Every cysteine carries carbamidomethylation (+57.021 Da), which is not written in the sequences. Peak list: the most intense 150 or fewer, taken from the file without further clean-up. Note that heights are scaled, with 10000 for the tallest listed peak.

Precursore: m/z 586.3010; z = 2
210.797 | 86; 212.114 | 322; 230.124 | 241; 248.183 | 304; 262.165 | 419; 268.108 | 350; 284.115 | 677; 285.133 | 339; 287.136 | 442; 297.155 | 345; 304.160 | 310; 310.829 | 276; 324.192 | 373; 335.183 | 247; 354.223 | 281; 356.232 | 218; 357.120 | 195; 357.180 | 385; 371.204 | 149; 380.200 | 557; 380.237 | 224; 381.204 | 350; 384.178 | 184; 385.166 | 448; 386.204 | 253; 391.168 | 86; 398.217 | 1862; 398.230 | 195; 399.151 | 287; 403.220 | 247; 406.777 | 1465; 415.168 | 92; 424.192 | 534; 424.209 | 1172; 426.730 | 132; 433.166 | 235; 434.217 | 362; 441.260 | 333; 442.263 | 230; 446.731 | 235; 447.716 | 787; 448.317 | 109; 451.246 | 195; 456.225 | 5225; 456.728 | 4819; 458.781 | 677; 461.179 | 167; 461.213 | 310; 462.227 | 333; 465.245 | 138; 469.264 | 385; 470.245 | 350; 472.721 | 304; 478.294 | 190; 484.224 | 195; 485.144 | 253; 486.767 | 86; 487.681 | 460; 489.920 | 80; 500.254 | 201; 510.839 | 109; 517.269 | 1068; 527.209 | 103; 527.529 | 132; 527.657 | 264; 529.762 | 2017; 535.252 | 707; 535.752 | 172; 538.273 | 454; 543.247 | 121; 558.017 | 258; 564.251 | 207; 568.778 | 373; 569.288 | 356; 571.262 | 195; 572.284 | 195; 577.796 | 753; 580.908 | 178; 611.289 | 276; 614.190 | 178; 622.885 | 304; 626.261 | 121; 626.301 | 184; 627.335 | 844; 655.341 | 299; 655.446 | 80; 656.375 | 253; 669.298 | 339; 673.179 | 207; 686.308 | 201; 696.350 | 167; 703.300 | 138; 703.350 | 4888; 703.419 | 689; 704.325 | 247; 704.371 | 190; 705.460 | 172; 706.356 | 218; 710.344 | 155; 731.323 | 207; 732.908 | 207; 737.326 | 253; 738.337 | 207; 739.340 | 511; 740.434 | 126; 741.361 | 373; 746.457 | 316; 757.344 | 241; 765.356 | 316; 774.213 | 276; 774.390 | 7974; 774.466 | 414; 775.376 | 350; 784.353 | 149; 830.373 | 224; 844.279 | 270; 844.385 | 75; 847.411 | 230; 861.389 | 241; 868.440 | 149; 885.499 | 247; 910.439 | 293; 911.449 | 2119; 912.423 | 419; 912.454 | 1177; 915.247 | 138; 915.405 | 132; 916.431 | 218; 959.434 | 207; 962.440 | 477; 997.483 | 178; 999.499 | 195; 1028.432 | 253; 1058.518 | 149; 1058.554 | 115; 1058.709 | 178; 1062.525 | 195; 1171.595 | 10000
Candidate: LFHAWNVER
Confidence in the match: 99%
Modified residues: none; Formula: C55H78N16O13; Mass error: -5.1 ppm; Backbone bonds with an ion: 7 of 8; Protein match: M61 glycyl aminopeptidase (CCNA_02622, A0A0H3CCL1); Location: 300-308; Protein's organism: Caulobacter vibrioides; Observed mass: 1170.587 Da; Specificity: one end was not made by the enzyme; Order not fixed by the main ion series: N6-V7
Peak identities:
- 285.133: int. FH
- 287.136: y2-NH3
- 304.160: y2
- 380.200: b3-H2O
- 386.204: y3-NH3
- 398.217: b3
- 441.260: a4
- 447.716: y7-NH3++
- 451.246: b4-H2O
- 456.225: y7++
- 456.728: y7++ iso1
- 469.264: b4
- 500.254: y4-NH3
- 517.269: y4
- 529.762: y8++
- 577.796: parent-NH3++
- 627.335: a5
- 655.341: b5
- 703.350: y5
- 774.390: y6
- 868.440: b7
- 911.449: y7
- 912.454: y7 iso1
- 997.483: b8
- 1058.518: y8
- 1171.595: parent

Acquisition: The biological source of the sample is Caulobacter vibrioides NA1000. Sample details: strain: NA1000; medium: PYE. Protease used: trypsin. The instrument in this experiment was timsTOF Pro.